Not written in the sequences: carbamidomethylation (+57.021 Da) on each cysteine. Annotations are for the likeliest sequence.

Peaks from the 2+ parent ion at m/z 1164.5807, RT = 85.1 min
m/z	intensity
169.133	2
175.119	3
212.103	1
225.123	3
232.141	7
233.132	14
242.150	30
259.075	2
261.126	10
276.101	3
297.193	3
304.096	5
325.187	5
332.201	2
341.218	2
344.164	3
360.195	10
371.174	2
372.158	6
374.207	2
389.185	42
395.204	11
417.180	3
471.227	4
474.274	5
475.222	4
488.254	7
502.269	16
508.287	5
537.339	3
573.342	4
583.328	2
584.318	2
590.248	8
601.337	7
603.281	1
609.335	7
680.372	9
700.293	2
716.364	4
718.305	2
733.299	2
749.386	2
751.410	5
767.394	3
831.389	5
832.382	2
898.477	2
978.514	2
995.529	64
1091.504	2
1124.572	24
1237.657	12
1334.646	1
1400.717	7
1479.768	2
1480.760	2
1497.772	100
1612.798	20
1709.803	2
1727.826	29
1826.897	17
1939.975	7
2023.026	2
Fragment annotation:
- 1497.772: y13
- 995.529: y9
- 389.185: b3
- 242.150: b2
- 1727.826: y15
- 1124.572: y10
- 1612.798: y14
- 1826.897: y16
- 502.269: b4
- 233.132: internal-M(+15.99)I-CO
- 1237.657: y11
- 395.204: y3
- 261.126: internal-M(+15.99)I
- 360.195: internal-M(+15.99)IV
- 680.372: y6
- 609.335: y5
- 1400.717: y12
- 601.337: b5
- 232.141: y2
- 1939.975: y17
- 488.254: internal-QM(+15.99)IV
- 372.158: b3-NH3
- 325.187: b3-CH4SO
- 508.287: y4
- 474.274: a4
- 751.410: y7
- 831.389: b7
- 475.222: internal-M(+15.99)IVD
- 573.342: a5
- 716.364: b6
- 276.101: internal-QM(+15.99)
- 175.119: y1
- 225.123: b2-NH3
- 537.339: b5-CH4SO
- 767.394: b7-CH4SO
- 898.477: y8
- 1480.760: y13-H2O 13C
- 374.207: internal-PYL
- 1479.768: y13-H2O
- 2023.026: y18-CH4SO
- 371.174: b3-H2O
- 1091.504: b9
- 749.386: y13++
- 1709.803: y15-H2O
- 583.328: b5-H2O
Ranked matches:
1) LQM(+15.99)IVDDPYLEPFAATIYGR (secure, 99%)
Mods: oxidation on M3
Molecular formula: C107H162N24O32S
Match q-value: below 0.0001

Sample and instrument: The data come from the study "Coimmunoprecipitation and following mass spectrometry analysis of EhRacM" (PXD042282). This sample is of Entamoeba histolytica HM-1:IMSS origin. Experimental condition: strain: HM-1:IMSS; material: trophozoites; genotype: empty vector (pEhEx-HA mock); treatment: DSP crosslinking; medium: BIS medium; extract: anti-HA co-immunoprecipitation eluate. Proteolysis was carried out with trypsin. Mass spectrometer used: Orbitrap Fusion Lumos.